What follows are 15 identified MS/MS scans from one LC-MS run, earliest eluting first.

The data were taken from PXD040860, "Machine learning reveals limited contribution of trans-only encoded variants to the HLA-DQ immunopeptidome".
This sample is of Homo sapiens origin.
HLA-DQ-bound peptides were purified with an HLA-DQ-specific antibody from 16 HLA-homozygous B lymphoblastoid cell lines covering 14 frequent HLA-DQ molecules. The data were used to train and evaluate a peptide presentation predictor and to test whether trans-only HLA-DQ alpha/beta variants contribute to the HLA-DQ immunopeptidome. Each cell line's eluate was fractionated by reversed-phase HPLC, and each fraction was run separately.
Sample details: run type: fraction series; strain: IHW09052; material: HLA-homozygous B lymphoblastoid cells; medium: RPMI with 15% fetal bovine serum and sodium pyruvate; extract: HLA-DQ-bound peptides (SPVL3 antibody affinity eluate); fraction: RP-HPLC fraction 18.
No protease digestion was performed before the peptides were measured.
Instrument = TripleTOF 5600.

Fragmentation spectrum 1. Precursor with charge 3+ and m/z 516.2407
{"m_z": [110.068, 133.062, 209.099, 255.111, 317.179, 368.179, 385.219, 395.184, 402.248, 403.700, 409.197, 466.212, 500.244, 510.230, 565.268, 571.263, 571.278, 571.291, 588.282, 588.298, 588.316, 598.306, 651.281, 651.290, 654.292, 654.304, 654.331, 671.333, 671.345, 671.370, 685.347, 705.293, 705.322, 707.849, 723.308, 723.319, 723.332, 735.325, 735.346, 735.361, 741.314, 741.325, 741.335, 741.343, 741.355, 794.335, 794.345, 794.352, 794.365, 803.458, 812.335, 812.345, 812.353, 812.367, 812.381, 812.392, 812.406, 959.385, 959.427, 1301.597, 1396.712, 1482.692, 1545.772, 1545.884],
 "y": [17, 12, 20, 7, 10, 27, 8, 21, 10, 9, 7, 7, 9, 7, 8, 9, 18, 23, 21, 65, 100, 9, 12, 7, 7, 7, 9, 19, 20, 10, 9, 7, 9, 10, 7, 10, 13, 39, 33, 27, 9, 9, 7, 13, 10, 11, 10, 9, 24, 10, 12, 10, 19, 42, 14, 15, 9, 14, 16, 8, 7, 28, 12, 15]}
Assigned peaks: 133.062 (y1 +N); 402.248 (y3 +RI); 588.316 (y5 +AD); 735.346 (y6 +M(ox)); 368.179 (y6²⁺); 403.700 (y7²⁺ +A); 395.184 (b3 +WAH); 466.212 (b4 +A); 654.304 (b6 +ST); 741.335 (b7 +S); 812.367 (b8 +A); 959.385 (b9 +M(ox)); 1301.597 (b12 +ADR); 651.290 (b12²⁺); 707.849 (b13²⁺ +I); 385.219 (y3-NH3); 500.244 (y4-NH3); 571.278 (y5-NH3); 671.345 (y6-CH4SO); 723.319 (b7-H2O); 794.352 (b8-H2O); 510.230 (parent-H2O³⁺)
Peptide matches: {"WAHASTSAM(ox)ADRIN": "99%"}

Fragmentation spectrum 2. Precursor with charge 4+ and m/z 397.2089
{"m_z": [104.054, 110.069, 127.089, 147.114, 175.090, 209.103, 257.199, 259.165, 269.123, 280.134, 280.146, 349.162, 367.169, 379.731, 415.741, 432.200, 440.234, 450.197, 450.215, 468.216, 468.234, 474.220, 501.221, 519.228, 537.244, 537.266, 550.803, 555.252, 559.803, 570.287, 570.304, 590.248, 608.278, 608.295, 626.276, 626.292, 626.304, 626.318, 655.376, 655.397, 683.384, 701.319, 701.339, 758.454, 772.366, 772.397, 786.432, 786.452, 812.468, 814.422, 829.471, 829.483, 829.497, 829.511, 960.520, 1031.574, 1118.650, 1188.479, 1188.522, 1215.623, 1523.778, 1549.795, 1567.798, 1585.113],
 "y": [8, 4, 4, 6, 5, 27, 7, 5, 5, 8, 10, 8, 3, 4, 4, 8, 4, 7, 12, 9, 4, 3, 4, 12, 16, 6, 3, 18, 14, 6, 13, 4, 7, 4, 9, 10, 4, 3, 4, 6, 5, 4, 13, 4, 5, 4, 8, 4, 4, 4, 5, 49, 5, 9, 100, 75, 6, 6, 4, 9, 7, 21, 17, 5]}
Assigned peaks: 147.114 (y1 +K); 758.454 (y6); 379.731 (y6²⁺); 829.483 (y7 +A); 960.520 (y8 +M); 1031.574 (y9 +A); 559.803 (y10²⁺ +S); 209.103 (b2 +AH); 280.146 (b3 +A); 367.169 (b4 +S); 468.216 (b5 +T); 555.252 (b6 +S); 626.292 (b7 +A); 812.468 (y7-NH3); 550.803 (y10-H2O²⁺); 349.162 (b4-H2O); 175.090 (b4-H2O²⁺); 450.215 (b5-H2O); 537.244 (b6-H2O); 269.123 (b6-H2O²⁺); 608.278 (b7-H2O); 474.220 (internal MADR); 104.054 (Imm-M); 110.069 (Imm-H)
Peptide matches: {"AHASTSAMADRINIK": "99%"}

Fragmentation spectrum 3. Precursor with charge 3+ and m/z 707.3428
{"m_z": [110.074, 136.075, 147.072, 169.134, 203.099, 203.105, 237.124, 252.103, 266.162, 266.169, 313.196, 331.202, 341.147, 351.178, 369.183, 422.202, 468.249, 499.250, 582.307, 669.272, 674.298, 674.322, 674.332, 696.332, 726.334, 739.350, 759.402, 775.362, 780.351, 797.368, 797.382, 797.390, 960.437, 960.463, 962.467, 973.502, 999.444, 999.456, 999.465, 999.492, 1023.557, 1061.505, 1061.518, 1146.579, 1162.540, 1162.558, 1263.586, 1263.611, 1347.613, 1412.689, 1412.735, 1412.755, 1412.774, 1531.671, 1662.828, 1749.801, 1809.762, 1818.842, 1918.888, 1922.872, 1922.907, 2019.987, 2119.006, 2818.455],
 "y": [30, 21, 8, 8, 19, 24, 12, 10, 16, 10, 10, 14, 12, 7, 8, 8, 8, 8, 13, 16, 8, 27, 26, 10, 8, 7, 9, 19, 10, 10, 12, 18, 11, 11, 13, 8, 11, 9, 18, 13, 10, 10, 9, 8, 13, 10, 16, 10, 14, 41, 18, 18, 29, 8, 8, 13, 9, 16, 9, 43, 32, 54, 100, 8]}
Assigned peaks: 203.105 (y2 +PS); 331.202 (y3 +K); 468.249 (y4 +H); 582.307 (y5 +N); 999.465 (y9); 1162.540 (y10 +Y); 1263.586 (y11 +T); 696.332 (y12²⁺ +Q); 775.362 (y14²⁺ +GT); 1662.828 (y15 +L); 1749.801 (y16 +S); 962.467 (y18²⁺ +SS); 674.322 (y19³⁺ +P); 313.196 (y3-H2O); 1818.842 (y17-H2O); 999.492 (b19-NH3²⁺); 169.134 (a2); 351.178 (internal VNH); 110.074 (Imm-H); 136.075 (Imm-Y)
Peptide matches: {"VPSSSLGTQTYTCNVNHKPS": "99%"}

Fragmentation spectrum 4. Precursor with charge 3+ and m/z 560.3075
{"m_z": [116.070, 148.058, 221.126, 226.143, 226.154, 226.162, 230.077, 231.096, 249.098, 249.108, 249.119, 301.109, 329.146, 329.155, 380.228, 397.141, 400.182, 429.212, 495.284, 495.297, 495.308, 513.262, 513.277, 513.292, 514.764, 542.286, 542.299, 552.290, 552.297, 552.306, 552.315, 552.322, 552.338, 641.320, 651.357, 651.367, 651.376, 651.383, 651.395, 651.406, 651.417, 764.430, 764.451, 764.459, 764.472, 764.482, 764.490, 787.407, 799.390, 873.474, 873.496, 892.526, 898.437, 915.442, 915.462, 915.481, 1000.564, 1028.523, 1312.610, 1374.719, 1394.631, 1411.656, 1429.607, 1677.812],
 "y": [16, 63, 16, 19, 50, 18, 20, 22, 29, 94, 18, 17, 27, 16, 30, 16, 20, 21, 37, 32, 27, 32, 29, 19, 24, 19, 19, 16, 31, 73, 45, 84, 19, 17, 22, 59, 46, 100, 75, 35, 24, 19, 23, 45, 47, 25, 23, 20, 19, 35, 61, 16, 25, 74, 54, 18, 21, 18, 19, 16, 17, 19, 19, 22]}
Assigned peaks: 116.070 (y1 +P); 495.297 (y5); 552.315 (y6 +G); 651.383 (y7 +V); 764.472 (y8 +I); 892.526 (y9 +Q); 429.212 (b4); 542.299 (b5 +I); 787.407 (b8 +SSA); 915.462 (b9 +Q); 1028.523 (b10 +I); 514.764 (b10²⁺); 641.320 (b13²⁺ +VGP); 226.154 (y2-H2O); 380.228 (y4-H2O); 898.437 (b9-NH3)
Peptide matches: {"ADKNISSAQIVGPGPKP": "90%"}

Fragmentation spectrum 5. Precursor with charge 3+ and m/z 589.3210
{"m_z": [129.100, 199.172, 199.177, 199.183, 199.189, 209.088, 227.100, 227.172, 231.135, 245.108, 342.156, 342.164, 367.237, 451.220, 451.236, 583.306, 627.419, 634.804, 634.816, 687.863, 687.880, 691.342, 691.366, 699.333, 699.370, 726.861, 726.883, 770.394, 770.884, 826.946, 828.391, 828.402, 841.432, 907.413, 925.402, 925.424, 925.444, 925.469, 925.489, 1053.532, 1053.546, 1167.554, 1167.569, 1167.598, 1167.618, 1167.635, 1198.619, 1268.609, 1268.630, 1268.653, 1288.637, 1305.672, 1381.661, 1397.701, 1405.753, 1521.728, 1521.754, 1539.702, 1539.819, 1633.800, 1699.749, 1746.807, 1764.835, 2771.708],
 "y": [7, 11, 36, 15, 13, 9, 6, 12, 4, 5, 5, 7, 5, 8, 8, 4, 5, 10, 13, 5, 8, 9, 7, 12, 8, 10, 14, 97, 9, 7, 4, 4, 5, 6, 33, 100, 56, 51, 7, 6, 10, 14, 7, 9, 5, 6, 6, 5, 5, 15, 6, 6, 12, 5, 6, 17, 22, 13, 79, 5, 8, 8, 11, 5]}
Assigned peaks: 245.108 (y2 +PE); 342.164 (y3 +P); 699.333 (y6 +SNR); 828.391 (y7 +E); 925.444 (y8 +P); 1053.532 (y9 +K); 1167.569 (y10 +N); 1268.630 (y11 +T); 634.816 (y11²⁺); 1381.661 (y12 +L); 691.366 (y12²⁺); 726.883 (y13²⁺ +A); 1539.819 (y14 +S); 770.394 (y14²⁺); 826.946 (y15²⁺ +I); 227.172 (b2 +LI); 1268.653 (b12); 227.100 (y2-H2O); 907.413 (y8-H2O); 1521.754 (y14-H2O); 367.237 (b4-H2O); 199.183 (a2); 583.306 (parent-H2O³⁺); 770.884 (y14²⁺ 13C)
Peptide matches: {"LISALTNKPESNRPPE": "99%"}

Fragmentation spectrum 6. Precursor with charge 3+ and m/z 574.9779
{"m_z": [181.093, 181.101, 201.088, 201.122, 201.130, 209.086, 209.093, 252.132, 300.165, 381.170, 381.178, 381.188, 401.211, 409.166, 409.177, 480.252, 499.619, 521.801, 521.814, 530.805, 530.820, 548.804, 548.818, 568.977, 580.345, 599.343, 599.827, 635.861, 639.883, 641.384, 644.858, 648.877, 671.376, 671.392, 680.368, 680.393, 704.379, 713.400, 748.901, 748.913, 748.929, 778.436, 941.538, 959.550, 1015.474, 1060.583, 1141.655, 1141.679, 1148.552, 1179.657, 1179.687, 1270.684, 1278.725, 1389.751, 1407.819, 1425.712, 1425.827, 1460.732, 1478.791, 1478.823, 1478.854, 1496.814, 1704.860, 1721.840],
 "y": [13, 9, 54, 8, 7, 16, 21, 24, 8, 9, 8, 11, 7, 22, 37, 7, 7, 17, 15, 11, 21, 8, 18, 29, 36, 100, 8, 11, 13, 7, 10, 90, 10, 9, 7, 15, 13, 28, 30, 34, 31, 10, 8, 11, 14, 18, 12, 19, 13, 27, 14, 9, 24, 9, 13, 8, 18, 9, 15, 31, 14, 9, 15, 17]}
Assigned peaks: 548.818 (y9²⁺); 599.343 (y10²⁺ +T); 1425.827 (y12 +EV); 713.400 (y12²⁺); 1496.814 (y13 +A); 748.913 (y13²⁺); 499.619 (y13³⁺); 648.877 (b12²⁺); 778.436 (y6-NH3); 1179.657 (y10-H2O); 639.883 (y11-H2O²⁺); 1407.819 (y12-H2O); 704.379 (y12-H2O²⁺); 1478.823 (y13-H2O); 209.093 (b2-H2O); 409.177 (b4-H2O); 1278.725 (b12-H2O); 568.977 (parent-H2O³⁺); 201.088 (internal AE); 201.122 (internal VT); 401.211 (internal AEVT)
Peptide matches: {"EPAEVTTTVLVRRDH": "90%"}

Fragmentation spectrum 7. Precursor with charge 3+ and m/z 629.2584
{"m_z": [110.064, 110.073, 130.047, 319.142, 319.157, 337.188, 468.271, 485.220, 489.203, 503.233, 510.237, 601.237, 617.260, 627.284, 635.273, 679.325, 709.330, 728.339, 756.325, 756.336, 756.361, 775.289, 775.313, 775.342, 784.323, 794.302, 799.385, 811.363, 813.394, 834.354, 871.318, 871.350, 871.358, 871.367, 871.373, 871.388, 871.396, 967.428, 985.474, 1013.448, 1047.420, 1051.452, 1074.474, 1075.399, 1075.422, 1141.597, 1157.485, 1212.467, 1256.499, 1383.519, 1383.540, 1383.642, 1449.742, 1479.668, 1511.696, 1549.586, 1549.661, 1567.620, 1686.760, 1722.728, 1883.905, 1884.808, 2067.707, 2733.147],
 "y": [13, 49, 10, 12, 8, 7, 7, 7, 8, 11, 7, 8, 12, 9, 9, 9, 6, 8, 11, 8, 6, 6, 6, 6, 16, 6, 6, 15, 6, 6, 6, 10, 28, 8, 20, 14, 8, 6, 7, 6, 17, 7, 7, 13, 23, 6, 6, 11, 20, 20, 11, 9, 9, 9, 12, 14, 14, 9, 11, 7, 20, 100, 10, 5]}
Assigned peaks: 319.142 (y2 +HY); 503.233 (y4 +PS); 617.260 (y5 +N); 811.363 (y7 +HG); 627.284 (b5); 756.336 (b6 +E); 871.358 (b7 +D); 1075.422 (b9 +TC); 1212.467 (b10 +H); 635.273 (b11²⁺ +G); 1383.540 (b12 +N); 1567.620 (b14 +PS); 784.323 (b14²⁺); 485.220 (y4-H2O); 794.302 (y7-NH3); 1549.586 (b14-H2O); 775.313 (b14-H2O²⁺); 728.339 (a6); 1047.420 (a9); 489.203 (internal PFED); 110.073 (Imm-H)
Peptide matches: {"(pyro)-QDRPFEDTCHGNPSHY": "99%"}

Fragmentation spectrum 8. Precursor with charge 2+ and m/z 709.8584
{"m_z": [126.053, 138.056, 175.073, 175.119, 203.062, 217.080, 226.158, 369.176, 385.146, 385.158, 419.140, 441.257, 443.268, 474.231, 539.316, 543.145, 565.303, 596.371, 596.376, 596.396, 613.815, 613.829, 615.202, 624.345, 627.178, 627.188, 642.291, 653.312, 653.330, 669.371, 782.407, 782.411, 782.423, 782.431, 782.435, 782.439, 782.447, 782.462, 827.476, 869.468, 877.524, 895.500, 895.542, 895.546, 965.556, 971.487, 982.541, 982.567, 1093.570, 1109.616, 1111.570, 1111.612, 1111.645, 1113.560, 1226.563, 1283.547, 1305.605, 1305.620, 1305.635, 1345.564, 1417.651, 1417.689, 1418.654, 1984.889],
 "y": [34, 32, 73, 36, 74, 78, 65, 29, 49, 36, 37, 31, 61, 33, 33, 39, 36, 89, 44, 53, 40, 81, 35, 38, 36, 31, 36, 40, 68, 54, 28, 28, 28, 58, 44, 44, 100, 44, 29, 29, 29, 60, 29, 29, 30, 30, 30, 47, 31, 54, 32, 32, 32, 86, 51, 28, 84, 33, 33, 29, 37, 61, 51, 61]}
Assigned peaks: 1305.620 (y13); 653.312 (y13²⁺); 596.376 (b6); 782.439 (b8 +GE); 895.542 (b9 +L); 982.567 (b10 +S); 1111.612 (b11 +E); 613.815 (b12²⁺ +D); 175.073 (y2-H2O); 419.140 (y4-H2O); 877.524 (b9-H2O); 1093.570 (b11-H2O)
Peptide matches: {"IPKSAVGELSEDSS": "99%"}

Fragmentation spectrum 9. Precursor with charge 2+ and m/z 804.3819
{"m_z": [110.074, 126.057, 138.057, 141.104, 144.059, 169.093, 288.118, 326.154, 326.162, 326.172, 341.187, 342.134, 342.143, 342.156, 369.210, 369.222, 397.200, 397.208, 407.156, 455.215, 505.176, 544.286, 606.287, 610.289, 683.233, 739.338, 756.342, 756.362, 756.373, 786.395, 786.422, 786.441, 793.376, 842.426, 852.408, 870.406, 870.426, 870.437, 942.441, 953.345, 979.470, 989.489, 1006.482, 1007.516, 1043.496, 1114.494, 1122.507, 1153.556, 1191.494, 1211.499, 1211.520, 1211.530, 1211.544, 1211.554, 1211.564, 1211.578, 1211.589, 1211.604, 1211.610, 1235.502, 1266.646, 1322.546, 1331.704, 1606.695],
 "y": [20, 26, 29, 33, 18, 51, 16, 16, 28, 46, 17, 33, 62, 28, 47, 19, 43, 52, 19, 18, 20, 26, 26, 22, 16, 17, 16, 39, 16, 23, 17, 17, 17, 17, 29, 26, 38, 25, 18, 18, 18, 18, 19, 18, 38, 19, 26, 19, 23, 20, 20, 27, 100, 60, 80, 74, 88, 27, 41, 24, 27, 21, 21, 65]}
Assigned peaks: 342.143 (y3 +HDA); 455.215 (y4 +I); 756.362 (y7 +ATE); 942.441 (y9 +AD); 1043.496 (y10 +T); 1114.494 (y11 +A); 1211.554 (y12 +P); 606.287 (y12²⁺); 169.093 (b2 +AP); 397.208 (b4 +VE); 852.408 (b9); 1153.556 (b12 +ATE); 1266.646 (b13 +I); 1322.546 (y13-H2O); 1006.482 (b11-H2O); 141.104 (a2); 369.210 (a4); 288.118 (internal TAD); 326.172 (internal PVE); 341.187 (internal PATA); 110.074 (Imm-H)
Peptide matches: {"APVEPATADATEIHDA": "99%"}

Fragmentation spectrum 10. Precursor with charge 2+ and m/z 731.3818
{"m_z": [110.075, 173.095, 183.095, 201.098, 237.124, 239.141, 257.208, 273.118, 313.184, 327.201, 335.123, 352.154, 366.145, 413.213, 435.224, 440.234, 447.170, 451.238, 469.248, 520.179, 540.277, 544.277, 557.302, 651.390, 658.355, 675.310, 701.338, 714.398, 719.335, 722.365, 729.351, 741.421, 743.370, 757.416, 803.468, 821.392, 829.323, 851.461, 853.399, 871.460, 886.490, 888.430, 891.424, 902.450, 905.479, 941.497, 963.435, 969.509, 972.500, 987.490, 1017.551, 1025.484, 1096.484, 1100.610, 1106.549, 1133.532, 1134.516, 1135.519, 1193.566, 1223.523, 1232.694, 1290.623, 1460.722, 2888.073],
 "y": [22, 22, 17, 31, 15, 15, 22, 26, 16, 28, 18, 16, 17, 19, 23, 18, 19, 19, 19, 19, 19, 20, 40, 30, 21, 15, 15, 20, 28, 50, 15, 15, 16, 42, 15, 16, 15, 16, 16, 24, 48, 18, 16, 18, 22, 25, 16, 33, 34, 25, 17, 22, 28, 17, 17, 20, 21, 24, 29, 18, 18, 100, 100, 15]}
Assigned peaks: 905.479 (y9); 557.302 (b6); 658.355 (b7 +T); 757.416 (b8 +V); 886.490 (b9 +E); 987.490 (b10 +T); 1100.610 (b11 +L); 888.430 (y9-NH3); 440.234 (b5-H2O); 540.277 (b6-NH3); 435.224 (b9-NH3²⁺); 969.509 (b10-H2O); 722.365 (parent-H2O²⁺); 273.118 (internal SGQ)
Peptide matches: {"SNGKAVTVETLSGQA": "90%"}

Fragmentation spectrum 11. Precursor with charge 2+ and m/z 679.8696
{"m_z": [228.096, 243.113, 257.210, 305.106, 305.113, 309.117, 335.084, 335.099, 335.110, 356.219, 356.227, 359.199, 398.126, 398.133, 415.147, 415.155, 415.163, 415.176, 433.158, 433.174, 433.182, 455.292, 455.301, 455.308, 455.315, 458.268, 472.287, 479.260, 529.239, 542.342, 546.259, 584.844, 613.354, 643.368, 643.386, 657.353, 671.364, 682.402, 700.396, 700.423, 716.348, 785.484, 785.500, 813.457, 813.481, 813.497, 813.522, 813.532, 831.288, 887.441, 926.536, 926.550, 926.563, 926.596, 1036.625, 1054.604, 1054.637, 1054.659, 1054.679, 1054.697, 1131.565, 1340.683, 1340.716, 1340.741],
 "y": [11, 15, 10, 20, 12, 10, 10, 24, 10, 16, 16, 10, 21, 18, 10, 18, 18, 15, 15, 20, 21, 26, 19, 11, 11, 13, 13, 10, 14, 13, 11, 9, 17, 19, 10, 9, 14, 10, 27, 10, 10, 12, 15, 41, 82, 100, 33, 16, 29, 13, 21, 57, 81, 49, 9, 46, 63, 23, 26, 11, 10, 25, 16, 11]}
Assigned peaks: 305.106 (y3 +NGD); 433.174 (y4 +Q); 546.259 (y5 +I); 716.348 (y7 +GL); 356.227 (b4); 455.301 (b5 +V); 542.342 (b6 +S); 643.386 (b7 +T); 700.396 (b8 +G); 813.481 (b9 +L); 926.563 (b10 +I); 1054.637 (b11 +Q); 584.844 (b12²⁺ +N); 613.354 (b13²⁺ +G); 415.155 (y4-H2O); 529.239 (y5-NH3); 887.441 (y9-NH3); 682.402 (b8-H2O); 455.292 (b10-NH3²⁺); 1036.625 (b11-H2O); 785.500 (a9); 671.364 (parent-NH3²⁺); 359.199 (internal STGL)
Peptide matches: {"KAGVVSTGLIQNGD": "99%"}

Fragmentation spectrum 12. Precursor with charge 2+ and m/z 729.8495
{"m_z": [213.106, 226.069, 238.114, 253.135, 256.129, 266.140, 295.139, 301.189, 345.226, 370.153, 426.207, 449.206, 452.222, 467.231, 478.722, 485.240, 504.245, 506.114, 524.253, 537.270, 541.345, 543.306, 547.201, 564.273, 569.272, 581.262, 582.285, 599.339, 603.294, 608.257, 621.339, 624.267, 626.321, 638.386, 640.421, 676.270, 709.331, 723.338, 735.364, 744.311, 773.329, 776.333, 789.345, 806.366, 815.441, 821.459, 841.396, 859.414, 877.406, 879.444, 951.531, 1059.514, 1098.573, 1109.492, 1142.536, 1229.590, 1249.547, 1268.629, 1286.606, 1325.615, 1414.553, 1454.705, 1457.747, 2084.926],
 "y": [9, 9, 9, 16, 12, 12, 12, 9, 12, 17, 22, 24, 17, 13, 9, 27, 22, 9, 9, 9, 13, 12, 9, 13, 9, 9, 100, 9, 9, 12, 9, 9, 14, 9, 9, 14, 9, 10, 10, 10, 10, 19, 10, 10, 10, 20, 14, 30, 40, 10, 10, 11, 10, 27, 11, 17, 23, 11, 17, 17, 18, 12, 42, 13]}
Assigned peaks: 485.240 (y6); 582.285 (y7 +P); 256.129 (b3 +APS); 776.333 (b8); 877.406 (b9 +T); 1142.536 (b12 +PPA); 1229.590 (b13 +S); 1286.606 (b14 +G); 467.231 (y6-H2O); 564.273 (y7-H2O); 238.114 (b3-H2O); 524.253 (b6-H2O); 859.414 (b9-H2O); 1268.629 (b14-H2O); 1325.615 (b15-H2O)
Peptide matches: {"APSQASSFTPPASGGP": "90%"}

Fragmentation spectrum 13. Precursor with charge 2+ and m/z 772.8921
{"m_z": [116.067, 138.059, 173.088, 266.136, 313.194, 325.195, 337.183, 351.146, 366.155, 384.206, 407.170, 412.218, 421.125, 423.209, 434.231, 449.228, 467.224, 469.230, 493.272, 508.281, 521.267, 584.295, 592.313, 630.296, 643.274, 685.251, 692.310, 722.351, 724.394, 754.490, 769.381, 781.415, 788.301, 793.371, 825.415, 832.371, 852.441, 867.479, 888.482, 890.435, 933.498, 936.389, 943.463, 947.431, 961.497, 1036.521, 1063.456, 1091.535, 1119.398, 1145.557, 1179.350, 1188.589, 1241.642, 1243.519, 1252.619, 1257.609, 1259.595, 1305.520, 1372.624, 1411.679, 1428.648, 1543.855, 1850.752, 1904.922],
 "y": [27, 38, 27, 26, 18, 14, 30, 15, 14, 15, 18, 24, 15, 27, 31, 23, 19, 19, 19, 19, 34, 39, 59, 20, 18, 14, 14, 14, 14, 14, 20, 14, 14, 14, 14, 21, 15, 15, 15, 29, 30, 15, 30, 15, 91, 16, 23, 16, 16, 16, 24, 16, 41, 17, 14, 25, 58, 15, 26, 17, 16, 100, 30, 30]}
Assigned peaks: 116.067 (y1 +P); 173.088 (y2 +G); 584.295 (y6); 337.183 (b4); 434.231 (b5 +P); 521.267 (b6 +S); 592.313 (b7 +A); 890.435 (b10 +PNS); 961.497 (b11 +A); 1145.557 (b13 +PS); 1259.595 (b14 +N); 1372.624 (b15 +L); 469.230 (y5-H2O); 943.463 (b11-H2O); 1411.679 (b16-H2O); 493.272 (a6); 412.218 (internal PSNL); 467.224 (internal PSAPN)
Peptide matches: {"APPAPSAPNSAPSNLGP": "99%"}

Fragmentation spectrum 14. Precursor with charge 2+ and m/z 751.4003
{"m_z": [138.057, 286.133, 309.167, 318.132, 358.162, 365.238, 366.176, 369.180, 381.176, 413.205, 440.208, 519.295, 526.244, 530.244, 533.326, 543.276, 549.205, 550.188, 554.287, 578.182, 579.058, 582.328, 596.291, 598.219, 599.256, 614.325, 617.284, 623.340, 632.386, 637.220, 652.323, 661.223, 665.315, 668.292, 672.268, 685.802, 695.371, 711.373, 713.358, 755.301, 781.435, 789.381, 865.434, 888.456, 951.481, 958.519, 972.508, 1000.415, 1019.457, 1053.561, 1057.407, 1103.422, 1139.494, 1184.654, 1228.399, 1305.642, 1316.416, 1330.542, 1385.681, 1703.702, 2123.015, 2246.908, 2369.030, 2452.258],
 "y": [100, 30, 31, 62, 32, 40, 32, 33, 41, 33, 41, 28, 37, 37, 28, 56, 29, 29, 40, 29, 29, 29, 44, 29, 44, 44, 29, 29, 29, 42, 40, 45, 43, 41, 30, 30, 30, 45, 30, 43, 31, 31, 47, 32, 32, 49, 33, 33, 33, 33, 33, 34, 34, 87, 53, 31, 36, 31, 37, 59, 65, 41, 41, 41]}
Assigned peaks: 318.132 (y3 +QNG); 789.381 (y8); 888.456 (y9 +V); 614.325 (b6); 713.358 (b7 +V); 958.519 (b10 +STG); 1184.654 (b12 +LI); 413.205 (y4-H2O); 369.180 (b3-H2O); 440.208 (b4-H2O); 596.291 (b6-H2O); 695.371 (b7-H2O); 1053.561 (b11-H2O)
Peptide matches: {"EEKAGVVSTGLIQNG": "90%"}

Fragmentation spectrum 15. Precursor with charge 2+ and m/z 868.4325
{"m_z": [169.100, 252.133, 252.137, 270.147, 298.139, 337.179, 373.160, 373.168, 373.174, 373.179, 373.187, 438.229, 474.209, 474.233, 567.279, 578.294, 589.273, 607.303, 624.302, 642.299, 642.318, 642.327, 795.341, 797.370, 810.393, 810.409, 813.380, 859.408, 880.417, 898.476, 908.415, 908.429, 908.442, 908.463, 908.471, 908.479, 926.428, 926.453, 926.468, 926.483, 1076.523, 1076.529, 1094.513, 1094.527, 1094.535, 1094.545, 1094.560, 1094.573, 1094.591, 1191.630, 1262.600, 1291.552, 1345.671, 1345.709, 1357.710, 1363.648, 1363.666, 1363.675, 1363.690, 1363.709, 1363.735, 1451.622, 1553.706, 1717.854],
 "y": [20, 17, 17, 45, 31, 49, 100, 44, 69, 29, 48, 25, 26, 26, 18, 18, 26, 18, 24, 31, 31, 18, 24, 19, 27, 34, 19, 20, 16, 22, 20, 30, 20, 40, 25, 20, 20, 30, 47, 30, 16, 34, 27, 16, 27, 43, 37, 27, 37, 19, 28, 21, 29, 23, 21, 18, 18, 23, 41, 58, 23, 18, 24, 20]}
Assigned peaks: 373.174 (y4); 474.209 (y5 +T); 642.318 (y7 +PA); 810.393 (y9 +PA); 813.380 (b8); 926.453 (b9 +L); 1094.545 (b11 +PA); 1191.630 (b12 +P); 1262.600 (b13 +A); 1363.690 (b14 +T); 624.302 (y7-H2O); 607.303 (b6-H2O); 795.341 (b8-H2O); 908.442 (b9-H2O); 1076.529 (b11-H2O); 1345.671 (b14-H2O); 898.476 (a9); 859.408 (parent-H2O²⁺); 252.133 (internal PAT-H2O); 270.147 (internal PAT); 298.139 (internal PAE); 438.229 (internal PAPAT); 567.279 (internal PATPAE)
Peptide matches: {"TPNPNTTSLPAPATPAEG": "90%"}